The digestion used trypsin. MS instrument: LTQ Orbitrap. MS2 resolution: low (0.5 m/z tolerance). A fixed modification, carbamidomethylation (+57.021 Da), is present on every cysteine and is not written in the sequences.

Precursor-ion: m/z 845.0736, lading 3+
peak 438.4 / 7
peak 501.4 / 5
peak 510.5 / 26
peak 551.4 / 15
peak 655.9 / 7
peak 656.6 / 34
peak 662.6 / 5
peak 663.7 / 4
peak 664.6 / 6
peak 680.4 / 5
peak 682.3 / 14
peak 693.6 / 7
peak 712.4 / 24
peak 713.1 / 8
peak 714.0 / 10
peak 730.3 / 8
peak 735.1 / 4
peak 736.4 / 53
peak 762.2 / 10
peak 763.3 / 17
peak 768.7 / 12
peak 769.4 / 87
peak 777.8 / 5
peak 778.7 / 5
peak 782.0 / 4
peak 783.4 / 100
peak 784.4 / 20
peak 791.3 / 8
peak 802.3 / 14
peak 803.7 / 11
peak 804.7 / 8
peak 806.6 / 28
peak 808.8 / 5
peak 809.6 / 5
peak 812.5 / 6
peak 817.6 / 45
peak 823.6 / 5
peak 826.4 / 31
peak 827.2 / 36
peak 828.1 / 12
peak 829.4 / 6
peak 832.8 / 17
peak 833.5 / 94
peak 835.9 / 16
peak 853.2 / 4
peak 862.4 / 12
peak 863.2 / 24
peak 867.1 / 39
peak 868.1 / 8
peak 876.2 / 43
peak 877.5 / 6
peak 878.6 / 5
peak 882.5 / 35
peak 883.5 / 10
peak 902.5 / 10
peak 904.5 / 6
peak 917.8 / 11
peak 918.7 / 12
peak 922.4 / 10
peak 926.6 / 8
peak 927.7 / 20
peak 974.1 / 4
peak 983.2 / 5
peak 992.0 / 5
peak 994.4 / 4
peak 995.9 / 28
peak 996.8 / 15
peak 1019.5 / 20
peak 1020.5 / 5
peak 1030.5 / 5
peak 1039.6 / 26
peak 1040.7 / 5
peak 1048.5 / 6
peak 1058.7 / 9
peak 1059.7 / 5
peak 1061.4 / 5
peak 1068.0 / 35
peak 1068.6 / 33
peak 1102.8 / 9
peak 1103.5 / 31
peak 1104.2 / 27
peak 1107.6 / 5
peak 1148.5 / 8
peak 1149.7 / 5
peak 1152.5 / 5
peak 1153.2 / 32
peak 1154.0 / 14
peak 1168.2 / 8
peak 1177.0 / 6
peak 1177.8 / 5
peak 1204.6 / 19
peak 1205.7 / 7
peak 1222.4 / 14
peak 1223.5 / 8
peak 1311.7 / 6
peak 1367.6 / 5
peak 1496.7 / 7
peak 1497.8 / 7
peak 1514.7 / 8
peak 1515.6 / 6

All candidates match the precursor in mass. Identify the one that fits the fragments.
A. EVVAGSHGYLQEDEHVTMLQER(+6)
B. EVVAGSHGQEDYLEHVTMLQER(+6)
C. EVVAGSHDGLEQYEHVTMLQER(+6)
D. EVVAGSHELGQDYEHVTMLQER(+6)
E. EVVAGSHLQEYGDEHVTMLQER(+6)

The peptide is EVVAGSHELGQDYEHVTMLQER(+6) (D).

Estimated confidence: 99%
What each peak is:
551.4 y4
682.3 y5
783.4 y6
882.5 y7
1019.5 y8
510.5 y8^2
1148.5 y9
1311.7 y10
656.6 y10^2
714.0 y11^2
777.8 y12^2
806.6 y13^2
863.2 y14^2
927.7 y15^2
995.9 y16^2
1068.0 y18^2
712.4 y18^3
1103.5 y19^2
736.4 y19^3
1153.2 y20^2
769.4 y20^3
802.3 y21^3
680.4 b7
809.6 b8
922.4 b9
1107.6 b11
1222.4 b12
1514.7 b14
826.4 b15^2
876.2 b16^2
926.6 b17^2
992.0 b18^2
1048.5 b19^2
1177.0 b21^2
791.3 b8-H2O
904.5 b9-H2O
1204.6 b12-H2O
1367.6 b13-H2O
817.6 b15-H2O^2
867.1 b16-H2O^2
1168.2 b21-H2O^2
1039.6 y17^2 or b19-H2O^2
784.4 y6 isotope
883.5 y7 isotope
1020.5 y8 isotope
1149.7 y9 isotope
1205.7 b12-H2O isotope
1223.5 b12 isotope
1515.6 b14 isotope